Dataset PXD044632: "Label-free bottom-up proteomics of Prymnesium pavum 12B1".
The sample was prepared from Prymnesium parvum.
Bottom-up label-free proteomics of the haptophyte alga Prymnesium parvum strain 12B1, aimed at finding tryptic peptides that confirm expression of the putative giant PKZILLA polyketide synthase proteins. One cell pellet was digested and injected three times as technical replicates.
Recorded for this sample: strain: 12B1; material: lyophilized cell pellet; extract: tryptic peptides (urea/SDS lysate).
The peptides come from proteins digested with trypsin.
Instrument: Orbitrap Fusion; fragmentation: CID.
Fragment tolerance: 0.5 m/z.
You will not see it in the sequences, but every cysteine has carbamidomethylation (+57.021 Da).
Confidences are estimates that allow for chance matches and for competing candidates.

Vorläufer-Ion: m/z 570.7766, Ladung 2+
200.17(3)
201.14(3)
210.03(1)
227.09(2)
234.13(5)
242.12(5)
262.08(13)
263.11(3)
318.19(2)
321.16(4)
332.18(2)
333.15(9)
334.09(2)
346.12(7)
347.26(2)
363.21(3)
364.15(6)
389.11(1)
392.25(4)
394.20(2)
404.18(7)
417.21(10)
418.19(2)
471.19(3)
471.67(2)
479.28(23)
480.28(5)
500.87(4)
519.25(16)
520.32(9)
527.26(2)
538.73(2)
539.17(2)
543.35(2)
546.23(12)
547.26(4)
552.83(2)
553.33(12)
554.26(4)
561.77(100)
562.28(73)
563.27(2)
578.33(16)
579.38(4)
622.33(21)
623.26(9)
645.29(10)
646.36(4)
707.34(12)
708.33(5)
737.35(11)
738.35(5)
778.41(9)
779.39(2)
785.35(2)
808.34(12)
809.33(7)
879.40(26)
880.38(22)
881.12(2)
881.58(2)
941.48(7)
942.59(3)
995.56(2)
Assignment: QAYAEVSASSK, almost certain, 99%
Mods: none
Intensity explained: 50%
Backbone bonds with an ion: 8 of 10
Species: Prymnesium parvum
Observed mass: 1139.539 Da
Order not shown by the fragments: Q1-A2, S10-K11
Peak identities: 200.17 -> b2; 234.13 -> y2; 321.16 -> y3; 346.12 -> b3-NH3; 363.21 -> b3; 392.25 -> y4; 417.21 -> b4-NH3; 418.19 -> b4-NH3 13C; 471.19 -> y9²⁺; 479.28 -> y5; 480.28 -> y5 13C; 546.23 -> b5-NH3; 547.26 -> b5-NH3 13C; 561.77 -> precursor-H2O²⁺; 578.33 -> y6; 579.38 -> y6 13C; 645.29 -> b6-NH3; 646.36 -> b6-NH3 13C; 707.34 -> y7; 708.33 -> y7 13C; 778.41 -> y8; 779.39 -> y8 13C; 879.40 -> a9; 941.48 -> y9; 942.59 -> y9 13C